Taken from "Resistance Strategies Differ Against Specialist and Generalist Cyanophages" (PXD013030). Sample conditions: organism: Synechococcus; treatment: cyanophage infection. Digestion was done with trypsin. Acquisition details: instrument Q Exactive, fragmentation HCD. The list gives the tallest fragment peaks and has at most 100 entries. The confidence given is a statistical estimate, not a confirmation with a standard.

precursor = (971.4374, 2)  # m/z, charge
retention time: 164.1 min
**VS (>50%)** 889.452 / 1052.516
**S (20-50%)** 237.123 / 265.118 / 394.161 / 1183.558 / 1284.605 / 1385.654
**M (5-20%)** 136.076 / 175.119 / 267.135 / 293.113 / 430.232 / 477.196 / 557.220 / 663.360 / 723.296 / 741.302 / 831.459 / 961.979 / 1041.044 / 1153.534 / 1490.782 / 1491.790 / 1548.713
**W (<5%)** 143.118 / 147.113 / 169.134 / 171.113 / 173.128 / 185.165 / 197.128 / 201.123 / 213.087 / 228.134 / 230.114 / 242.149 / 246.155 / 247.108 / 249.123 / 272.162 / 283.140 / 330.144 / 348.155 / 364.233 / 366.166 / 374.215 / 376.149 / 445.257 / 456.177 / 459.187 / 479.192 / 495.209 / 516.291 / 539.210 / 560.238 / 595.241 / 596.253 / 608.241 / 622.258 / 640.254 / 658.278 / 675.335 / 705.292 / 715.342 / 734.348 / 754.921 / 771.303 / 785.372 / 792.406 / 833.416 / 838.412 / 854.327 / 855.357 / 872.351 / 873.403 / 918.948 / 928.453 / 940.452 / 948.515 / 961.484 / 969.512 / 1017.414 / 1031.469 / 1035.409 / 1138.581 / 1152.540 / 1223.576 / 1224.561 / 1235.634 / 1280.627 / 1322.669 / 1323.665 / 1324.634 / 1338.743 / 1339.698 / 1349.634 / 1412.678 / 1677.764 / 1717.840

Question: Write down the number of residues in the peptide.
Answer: 16 residues.

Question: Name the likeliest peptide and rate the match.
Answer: TYEYTTMYPEFAAQAR, 99%

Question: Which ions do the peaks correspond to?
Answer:
175.119 y(1) +R
246.155 y(2) +A
374.215 y(3) +Q
445.257 y(4) +A
516.291 y(5) +A
663.360 y(6) +F
792.406 y(7) +E
889.452 y(8) +P
1052.516 y(9) +Y
1183.558 y(10) +M
1284.605 y(11) +T
1385.654 y(12) +T
1548.713 y(13) +Y
1677.764 y(14) +E
265.118 b(2) +TY
394.161 b(3) +E
557.220 b(4) +Y
658.278 b(5) +T
247.108 b(2)-H2O
376.149 b(3)-H2O
539.210 b(4)-H2O
640.254 b(5)-H2O
741.302 b(6)-H2O
872.351 b(7)-H2O
1035.409 b(8)-H2O
237.123 a(2)
366.166 a(3)
293.113 internal YE
330.144 internal EFA-H2O
348.155 internal EFA
456.177 internal YEY
495.209 internal EYTT
136.076 immonium Y

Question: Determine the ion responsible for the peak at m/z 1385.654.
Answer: m/z 1385.654 = y(12); the last 12 residues (TTMYPEFAAQAR), charge 1+.

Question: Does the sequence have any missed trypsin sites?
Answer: It has none.

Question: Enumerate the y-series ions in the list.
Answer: y1, y2, y3, y4, y5, y6, y7, y8, y9, y10, y11, y12, y13 and y14.

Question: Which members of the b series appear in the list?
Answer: b2, b3, b4 and b5.